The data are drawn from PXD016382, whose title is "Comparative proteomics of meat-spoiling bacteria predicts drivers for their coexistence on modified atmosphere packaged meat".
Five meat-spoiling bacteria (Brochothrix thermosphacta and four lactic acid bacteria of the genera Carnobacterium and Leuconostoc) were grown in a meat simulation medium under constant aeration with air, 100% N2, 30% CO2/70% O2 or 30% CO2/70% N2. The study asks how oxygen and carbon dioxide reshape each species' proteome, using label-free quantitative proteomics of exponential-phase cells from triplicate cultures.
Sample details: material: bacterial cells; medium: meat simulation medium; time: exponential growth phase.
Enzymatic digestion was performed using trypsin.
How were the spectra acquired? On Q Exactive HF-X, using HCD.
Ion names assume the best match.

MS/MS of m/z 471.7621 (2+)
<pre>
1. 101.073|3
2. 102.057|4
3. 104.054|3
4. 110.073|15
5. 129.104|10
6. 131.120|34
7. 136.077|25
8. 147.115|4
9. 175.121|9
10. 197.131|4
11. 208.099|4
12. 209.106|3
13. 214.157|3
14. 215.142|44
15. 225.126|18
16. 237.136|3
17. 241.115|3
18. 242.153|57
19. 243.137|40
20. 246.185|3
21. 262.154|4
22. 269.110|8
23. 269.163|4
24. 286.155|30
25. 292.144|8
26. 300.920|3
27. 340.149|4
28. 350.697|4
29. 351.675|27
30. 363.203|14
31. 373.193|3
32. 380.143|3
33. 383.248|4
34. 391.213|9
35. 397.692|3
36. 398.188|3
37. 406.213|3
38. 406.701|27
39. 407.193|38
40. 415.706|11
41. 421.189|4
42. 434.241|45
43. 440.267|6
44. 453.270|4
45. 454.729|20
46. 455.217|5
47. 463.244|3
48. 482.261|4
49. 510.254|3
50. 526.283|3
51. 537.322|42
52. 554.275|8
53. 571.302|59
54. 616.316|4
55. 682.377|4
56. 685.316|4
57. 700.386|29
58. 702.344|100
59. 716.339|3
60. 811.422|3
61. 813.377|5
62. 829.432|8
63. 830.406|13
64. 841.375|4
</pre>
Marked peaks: 147.115 (y1) | 246.185 (y2) | 383.248 (y3) | 440.267 (y4) | 537.322 (y5) | 269.163 (y5 2+) | 700.386 (y6) | 350.697 (y6 2+) | 829.432 (y7) | 243.137 (b2) | 129.104 (y1-H2O) | 811.422 (y7-H2O) | 406.213 (y7-H2O 2+) | 406.701 (y7-NH3 2+) | 225.126 (b2-H2O) | 215.142 (a2) | 463.244 (precursor-NH3 2+) | 292.144 (internal PGH) | 391.213 (internal PGHV) | 102.057 (Imm-E) | 110.073 (Imm-H) | 136.077 (Imm-Y)
Putative peptide: LEYPGHVK - 99%
Mods: none; Calculated mass: 941.4971 Da; Matched intensity: 35%; Precursor neutral mass: 941.510 Da